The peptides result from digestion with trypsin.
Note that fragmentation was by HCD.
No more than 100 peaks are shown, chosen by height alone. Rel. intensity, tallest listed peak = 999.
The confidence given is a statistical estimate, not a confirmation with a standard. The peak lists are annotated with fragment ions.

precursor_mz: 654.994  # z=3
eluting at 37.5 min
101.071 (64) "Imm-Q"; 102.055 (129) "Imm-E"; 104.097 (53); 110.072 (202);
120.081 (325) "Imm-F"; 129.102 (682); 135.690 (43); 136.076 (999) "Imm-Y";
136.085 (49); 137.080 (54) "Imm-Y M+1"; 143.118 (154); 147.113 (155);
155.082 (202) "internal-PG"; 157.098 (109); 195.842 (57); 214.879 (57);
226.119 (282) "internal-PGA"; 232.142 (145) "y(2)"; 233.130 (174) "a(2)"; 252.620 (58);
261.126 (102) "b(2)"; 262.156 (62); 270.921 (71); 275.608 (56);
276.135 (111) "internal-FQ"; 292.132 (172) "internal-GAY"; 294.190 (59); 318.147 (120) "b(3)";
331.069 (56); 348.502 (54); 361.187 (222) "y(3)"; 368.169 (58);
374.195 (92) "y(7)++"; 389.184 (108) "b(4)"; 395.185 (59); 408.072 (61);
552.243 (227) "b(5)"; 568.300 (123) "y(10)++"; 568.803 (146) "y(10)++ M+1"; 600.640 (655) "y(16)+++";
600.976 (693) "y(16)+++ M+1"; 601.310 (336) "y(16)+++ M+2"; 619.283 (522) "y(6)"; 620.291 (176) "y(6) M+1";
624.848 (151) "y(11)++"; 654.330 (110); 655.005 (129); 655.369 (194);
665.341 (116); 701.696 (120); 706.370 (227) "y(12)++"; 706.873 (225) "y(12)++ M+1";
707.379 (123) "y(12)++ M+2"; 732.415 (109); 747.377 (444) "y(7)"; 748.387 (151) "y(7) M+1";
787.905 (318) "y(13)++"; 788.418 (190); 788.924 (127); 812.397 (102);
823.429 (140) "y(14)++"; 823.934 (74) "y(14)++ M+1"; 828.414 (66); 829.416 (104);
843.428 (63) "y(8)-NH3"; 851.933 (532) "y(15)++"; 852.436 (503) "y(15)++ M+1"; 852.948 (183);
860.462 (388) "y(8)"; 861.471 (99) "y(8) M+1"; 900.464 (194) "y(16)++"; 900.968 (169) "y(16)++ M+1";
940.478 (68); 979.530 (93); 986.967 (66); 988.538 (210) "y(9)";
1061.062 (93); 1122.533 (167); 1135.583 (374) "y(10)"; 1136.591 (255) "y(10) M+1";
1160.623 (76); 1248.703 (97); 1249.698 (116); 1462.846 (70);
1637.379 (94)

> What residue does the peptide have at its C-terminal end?
It is arginine (R).

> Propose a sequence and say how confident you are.
YPGAYYIFQIKSGNEGR [99%]